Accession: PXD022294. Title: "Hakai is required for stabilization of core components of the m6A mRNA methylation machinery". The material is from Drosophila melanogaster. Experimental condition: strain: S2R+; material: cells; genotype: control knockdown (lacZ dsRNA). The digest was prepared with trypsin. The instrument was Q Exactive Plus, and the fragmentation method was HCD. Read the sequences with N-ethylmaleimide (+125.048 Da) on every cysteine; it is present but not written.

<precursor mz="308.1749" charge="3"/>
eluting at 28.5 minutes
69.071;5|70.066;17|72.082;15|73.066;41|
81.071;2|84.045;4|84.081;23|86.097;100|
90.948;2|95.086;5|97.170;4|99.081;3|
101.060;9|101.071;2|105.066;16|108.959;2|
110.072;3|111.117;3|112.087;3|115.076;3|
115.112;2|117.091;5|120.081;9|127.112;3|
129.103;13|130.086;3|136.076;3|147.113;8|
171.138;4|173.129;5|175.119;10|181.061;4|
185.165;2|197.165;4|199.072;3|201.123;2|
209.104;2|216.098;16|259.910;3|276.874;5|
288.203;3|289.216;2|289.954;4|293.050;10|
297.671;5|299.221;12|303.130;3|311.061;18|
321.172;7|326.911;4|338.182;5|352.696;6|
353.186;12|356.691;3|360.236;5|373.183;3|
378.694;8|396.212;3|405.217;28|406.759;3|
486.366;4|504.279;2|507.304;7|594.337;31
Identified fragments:
ion	m/z
y1 +R	175.12
y3 +GK	360.24
y4 +F	507.30
y5 +S	594.34
y5^2	297.67
y7^2 +SQ	405.22
b2 +LS	201.12
y6-H2O^2	352.70
y6-NH3^2	353.19
y7-H2O^2	396.21
a2	173.13
internal-SQ	216.10
internal-SQS	303.13
imm Q-NH3	84.05
imm K-NH3	84.08
imm L/I	86.10
imm Q	101.07
imm R-NH3	112.09
imm F	120.08
Suggested sequence: LSQSFGKR, medium; or ISQRYQK, very low